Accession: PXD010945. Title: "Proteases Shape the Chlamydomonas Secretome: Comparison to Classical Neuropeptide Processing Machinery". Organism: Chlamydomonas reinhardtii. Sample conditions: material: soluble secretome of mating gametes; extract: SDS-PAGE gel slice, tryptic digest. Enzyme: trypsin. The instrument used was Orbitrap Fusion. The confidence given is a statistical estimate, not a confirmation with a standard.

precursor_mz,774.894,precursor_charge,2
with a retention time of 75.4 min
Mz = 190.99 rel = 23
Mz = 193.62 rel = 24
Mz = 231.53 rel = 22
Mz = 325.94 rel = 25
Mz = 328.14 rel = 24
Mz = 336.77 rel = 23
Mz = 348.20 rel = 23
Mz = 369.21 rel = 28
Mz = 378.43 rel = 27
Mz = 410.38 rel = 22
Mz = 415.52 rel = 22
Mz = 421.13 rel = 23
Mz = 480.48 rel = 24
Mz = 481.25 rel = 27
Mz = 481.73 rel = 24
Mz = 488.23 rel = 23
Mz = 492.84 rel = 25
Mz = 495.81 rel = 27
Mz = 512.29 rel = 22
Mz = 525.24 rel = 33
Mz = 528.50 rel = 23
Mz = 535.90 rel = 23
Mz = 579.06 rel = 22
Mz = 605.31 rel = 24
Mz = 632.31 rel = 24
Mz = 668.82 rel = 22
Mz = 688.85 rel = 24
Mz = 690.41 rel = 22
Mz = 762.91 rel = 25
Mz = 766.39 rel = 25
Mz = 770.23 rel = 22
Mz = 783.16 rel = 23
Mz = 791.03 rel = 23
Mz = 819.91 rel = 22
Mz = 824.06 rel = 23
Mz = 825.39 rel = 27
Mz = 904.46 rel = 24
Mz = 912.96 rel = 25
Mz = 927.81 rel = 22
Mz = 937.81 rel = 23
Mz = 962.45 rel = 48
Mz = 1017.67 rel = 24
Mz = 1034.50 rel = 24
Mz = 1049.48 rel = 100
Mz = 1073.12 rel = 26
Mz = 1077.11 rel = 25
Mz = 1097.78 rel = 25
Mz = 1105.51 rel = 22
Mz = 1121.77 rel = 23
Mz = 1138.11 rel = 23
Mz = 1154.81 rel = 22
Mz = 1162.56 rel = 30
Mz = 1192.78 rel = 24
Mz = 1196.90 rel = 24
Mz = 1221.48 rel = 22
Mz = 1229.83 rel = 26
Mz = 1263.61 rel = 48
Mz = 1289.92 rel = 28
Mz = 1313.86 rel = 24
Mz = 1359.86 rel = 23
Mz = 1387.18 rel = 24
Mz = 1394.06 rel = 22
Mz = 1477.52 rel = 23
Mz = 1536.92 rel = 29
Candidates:
1. ATLTISHDFAYGPR [90%]
Mods: none | Molecular formula: C70H105N19O21 | Calculated monoisotopic mass: 1547.7732 Da | Protein: peptidylprolyl isomerase (CHLRE_13g586300v5, A8HUK0) | Residues: 73-86 | Protein's organism: Chlamydomonas reinhardtii | Precursor neutral mass: 1547.773 Da | Residues the ladder does not order: A1-T2, D8-R14
Fragment matches: 825.39 y7 | 962.45 y8 | 481.73 y8++ | 1049.48 y9 | 525.24 y9++ | 1162.56 y10 | 1263.61 y11 | 632.31 y11++ | 688.85 y12++ | 369.21 b4-H2O